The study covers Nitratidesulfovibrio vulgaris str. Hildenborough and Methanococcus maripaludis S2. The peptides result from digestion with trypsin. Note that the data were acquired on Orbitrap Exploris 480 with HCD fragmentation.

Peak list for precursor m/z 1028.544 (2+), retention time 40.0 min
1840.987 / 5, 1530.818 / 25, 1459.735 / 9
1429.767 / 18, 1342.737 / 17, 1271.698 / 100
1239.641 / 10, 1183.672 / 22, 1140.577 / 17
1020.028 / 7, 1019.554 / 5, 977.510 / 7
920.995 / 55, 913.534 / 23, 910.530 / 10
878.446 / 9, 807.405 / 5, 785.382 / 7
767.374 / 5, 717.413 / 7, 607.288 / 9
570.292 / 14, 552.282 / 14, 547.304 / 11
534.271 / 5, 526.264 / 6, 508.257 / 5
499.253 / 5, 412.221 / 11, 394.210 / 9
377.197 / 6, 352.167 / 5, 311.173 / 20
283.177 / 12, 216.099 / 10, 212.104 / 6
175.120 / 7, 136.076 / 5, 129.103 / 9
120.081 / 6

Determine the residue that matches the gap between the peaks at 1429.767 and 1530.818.
A difference of 101.051 is observed; it matches threonine (T), residue mass 101.048.

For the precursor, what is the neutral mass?
2055.073 Da, calculated as (m/z − 1.00728) × 2.

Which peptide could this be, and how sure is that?
#1 SQPGGVTSAPFNPVAVAVAMR: 0.99

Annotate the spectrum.
120.08 F immonium, 175.12 y1, 212.10 int NP, 216.10 b2, 311.17 int NPV, 352.17 b4-H2O, 377.20 y3, 412.22 int PGGVT, 499.25 int PGGVTS, 508.26 b6-H2O, 526.26 b6, 547.30 y5, 717.41 y7, 767.37 b9-H2O, 785.38 b9, 913.53 y9, 921.00 y19++, 1020.03 parent-NH3++, 1271.70 y12, 1342.74 y13, 1429.77 y14, 1530.82 y15, 1840.99 y19
Another precursor seems to contribute: MAMTYGYVYVASISMGANK (2+), giving 607.29 y6, 807.41 y8, 878.45 y9, 977.51 y10, 1140.58 y11, 1239.64 y12, 1459.74 y14